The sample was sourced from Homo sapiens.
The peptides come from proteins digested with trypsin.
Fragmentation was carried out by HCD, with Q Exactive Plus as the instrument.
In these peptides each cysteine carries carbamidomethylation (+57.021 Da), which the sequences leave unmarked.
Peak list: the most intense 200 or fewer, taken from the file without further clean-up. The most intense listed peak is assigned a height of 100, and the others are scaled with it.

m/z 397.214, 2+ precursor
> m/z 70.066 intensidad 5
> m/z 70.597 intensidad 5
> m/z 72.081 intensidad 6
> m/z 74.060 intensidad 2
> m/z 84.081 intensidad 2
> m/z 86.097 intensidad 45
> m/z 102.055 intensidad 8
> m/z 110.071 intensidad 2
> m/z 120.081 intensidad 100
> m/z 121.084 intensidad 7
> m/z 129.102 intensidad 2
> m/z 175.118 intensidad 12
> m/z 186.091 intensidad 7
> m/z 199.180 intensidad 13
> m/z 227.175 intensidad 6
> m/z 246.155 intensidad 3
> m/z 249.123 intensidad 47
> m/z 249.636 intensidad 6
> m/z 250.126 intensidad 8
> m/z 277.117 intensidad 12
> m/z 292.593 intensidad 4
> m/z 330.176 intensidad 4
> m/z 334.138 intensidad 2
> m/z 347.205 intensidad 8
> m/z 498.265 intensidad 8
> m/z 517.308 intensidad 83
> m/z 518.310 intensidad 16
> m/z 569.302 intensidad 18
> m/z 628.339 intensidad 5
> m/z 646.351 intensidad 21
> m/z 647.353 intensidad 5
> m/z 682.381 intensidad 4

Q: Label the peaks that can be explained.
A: 175.12 -> y1, 246.16 -> y2, 347.21 -> y3, 517.31 -> y5, 646.35 -> y6, 277.12 -> b2, 334.14 -> b3, 330.18 -> y3-NH3, 628.34 -> y6-H2O, 249.12 -> a2, 74.06 -> T immonium, 86.10 -> L/I immonium, 102.06 -> E immonium, 120.08 -> F immonium, 121.08 -> F immonium isotope, 250.13 -> a2 isotope, 518.31 -> y5 isotope, 647.35 -> y6 isotope

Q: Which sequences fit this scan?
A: FEGLTAR, probability 0.99